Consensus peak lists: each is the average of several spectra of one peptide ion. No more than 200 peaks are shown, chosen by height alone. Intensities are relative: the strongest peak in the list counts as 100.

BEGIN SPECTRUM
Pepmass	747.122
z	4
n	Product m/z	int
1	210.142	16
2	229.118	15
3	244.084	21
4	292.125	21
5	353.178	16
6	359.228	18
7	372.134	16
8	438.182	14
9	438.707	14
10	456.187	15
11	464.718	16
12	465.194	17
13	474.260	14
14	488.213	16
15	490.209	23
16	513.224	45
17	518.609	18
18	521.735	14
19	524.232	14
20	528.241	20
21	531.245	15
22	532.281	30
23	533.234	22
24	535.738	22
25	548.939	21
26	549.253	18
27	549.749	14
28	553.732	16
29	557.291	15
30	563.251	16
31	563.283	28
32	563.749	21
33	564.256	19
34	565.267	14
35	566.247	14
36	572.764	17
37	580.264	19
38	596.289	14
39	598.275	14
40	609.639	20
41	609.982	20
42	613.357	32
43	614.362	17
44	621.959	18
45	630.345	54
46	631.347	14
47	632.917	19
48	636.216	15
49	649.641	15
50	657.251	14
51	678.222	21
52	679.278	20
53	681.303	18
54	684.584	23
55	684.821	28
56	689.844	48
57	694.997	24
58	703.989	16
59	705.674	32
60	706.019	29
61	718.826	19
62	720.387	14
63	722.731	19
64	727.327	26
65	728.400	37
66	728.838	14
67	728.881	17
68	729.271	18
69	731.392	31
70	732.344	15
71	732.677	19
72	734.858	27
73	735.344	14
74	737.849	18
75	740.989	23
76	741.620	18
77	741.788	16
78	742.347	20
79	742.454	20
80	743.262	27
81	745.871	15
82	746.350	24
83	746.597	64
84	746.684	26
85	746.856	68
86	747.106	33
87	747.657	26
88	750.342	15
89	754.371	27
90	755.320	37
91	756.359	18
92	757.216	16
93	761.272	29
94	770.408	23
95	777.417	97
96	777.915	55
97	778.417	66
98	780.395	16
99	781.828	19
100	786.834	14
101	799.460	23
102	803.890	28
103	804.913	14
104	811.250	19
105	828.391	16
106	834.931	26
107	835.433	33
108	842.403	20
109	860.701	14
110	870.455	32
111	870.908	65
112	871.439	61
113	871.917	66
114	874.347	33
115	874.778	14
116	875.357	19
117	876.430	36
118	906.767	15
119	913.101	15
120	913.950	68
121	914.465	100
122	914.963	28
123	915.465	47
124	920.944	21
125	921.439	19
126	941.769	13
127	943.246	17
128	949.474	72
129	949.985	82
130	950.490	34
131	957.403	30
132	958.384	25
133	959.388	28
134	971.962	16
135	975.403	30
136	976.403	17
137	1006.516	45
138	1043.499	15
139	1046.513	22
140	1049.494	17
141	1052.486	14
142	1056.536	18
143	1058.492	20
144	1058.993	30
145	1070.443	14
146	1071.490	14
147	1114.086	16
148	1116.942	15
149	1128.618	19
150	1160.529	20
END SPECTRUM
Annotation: 532.281 [y4], 728.400 [y6], 1128.618 [y10], 728.881 [y13²⁺], 777.417 [y14²⁺], 518.609 [y14³⁺], 834.931 [y15²⁺], 870.455 [y16²⁺], 913.950 [y17²⁺], 609.639 [y17³⁺], 949.474 [y18²⁺], 1056.536 [y20²⁺], 761.272 [b6], 874.347 [b7], 975.403 [b8], 613.357 [y5-H2O], 720.387 [y13-NH3²⁺], 743.262 [b6-H2O], 957.403 [b8-H2O], 1070.443 [b9-H2O], 747.106 [prec⁴⁺], 609.982 [y17³⁺+i], 614.362 [y5-H2O+i], 777.915 [y14²⁺+i], 778.417 [y14²⁺+2i], 835.433 [y15²⁺+i], 875.357 [b7+i], 914.465 [y17²⁺+i], 914.963 [y17²⁺+2i], 915.465 [y17²⁺+3i], 949.985 [y18²⁺+i], 950.490 [y18²⁺+2i], 976.403 [b8+i]
Likeliest peptide: FSDM[Oxidation]YTLTIASADPQSISANKPVHFTK, probable
PTMs: oxidation on M4
Theoretical neutral mass: 2984.4590 Da
Matched intensity: 32%
Order not shown by the fragments: F1-T6, Q15-I17, S18-K21, P22-V23, H24-K27

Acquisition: Origin (species): Zea mays. Fragmentation was carried out by CID.